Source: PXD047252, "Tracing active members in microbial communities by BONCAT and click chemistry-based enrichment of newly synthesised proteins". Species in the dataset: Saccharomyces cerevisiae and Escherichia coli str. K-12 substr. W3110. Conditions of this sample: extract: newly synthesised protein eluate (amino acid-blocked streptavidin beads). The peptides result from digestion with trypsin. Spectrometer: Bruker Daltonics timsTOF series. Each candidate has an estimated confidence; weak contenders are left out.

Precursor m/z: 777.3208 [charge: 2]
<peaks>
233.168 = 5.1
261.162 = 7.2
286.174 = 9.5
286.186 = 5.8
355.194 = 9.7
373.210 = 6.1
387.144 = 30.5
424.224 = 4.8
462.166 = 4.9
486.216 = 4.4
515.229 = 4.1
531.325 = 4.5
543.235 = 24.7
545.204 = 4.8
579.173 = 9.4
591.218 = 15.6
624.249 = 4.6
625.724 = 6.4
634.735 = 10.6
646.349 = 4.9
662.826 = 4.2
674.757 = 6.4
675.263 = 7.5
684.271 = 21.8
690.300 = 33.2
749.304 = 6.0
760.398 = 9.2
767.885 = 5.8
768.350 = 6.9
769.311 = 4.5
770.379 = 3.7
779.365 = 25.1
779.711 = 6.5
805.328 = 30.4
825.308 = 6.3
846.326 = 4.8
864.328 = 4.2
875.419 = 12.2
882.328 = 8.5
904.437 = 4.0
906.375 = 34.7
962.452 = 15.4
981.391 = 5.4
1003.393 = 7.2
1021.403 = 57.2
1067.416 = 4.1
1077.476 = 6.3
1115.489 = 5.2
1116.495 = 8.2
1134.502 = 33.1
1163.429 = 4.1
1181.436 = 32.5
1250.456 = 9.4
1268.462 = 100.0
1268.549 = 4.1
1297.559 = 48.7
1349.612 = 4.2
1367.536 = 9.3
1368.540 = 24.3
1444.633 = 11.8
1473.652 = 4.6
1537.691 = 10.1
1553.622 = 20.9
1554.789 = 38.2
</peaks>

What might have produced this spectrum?
#1 SVVSC(cam)DTDFGVC(cam)AH | very high

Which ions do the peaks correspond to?
286.174: b3, 355.194: b4-18, 373.210: b4, 387.144: y3, 462.166: internal-VSC(cam)D, 486.216: y4, 515.229: b5-18, 543.235: y5, 591.218: y10(2+), 625.724: y11-18(2+), 634.735: y11(2+), 675.263: y12-18(2+), 684.271: y12(2+), 690.300: y6, 749.304: b7, 805.328: y7, 846.326: b8-18, 864.328: b8, 906.375: y8, 1003.393: y9-18, 1021.403: y9, 1163.429: y10-18, 1181.436: y10, 1250.456: y11-18, 1268.462: y11, 1367.536: y12

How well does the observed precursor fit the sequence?
That is an error of -1.0 ppm, since the calculated m/z is 777.3216.